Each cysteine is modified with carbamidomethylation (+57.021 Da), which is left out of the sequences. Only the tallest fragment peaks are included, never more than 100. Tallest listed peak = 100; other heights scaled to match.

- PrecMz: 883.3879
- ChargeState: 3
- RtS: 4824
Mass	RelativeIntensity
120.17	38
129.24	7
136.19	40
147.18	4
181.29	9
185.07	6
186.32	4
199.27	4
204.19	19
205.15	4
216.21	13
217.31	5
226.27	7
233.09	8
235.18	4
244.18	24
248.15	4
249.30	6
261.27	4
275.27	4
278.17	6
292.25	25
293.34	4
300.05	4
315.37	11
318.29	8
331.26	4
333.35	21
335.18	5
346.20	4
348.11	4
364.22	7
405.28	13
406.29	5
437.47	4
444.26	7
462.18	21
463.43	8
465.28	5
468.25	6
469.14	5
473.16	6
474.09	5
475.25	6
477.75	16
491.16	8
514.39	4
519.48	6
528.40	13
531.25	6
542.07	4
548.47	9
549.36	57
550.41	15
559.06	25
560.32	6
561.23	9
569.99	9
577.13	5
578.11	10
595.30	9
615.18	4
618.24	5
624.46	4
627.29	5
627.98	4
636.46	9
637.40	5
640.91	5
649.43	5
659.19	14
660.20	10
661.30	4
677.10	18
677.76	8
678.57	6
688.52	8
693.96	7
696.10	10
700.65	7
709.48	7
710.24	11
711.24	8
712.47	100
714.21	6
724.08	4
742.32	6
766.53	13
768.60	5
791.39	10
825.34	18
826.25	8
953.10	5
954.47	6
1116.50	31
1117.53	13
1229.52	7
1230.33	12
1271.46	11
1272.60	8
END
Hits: {"NESCSVNYTTDFIYQLYSEEGK via the M+1 peak": 0.85}
Modified residues: only the fixed ones; Formula: C115H167N27O43S; Monoisotopic mass: 2646.1432 Da; Taxon: Mus musculus; Precursor neutral mass: 2647.142 Da (M+1 peak); Order not fixed by the main ion series: N1-E2, T10-D11, Y14-Q15
Assigned peaks:
y1+ 147.18
y2+ 204.19
y3+ 333.35
y4+ 462.18
y5+ 549.36
y6+ 712.47
y7+ 825.34
y9+ 1116.50
y9++ 559.06
y10+ 1229.52
b2+ 244.18
b3+ 331.26
b4+ 491.16
b5+ 578.11
b6+ 677.10
b7+ 791.39
b8+ 954.47
b9++ 528.40
b11+ 1271.46
b11++ 636.46
b12++ 710.24
b13++ 766.53
y4-H2O+ 444.26
y5-H2O+ 531.25
b4-H2O+ 473.16
b5-NH3+ 561.23
b6-H2O+ 659.19
a2+ 216.21
imm. F 120.17
imm. Y 136.19
y5+ iso1 550.41
y7+ iso1 826.25
y9+ iso1 1117.53
b11+ iso1 1272.60

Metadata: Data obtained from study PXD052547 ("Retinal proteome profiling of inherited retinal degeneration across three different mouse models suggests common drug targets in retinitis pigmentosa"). The sample is from Mus musculus. Proteolytic enzyme: trypsin. Spectra were acquired by HCD fragmentation; the instrument was Orbitrap Fusion Lumos. Fragment m/z values are accurate only to about 0.5.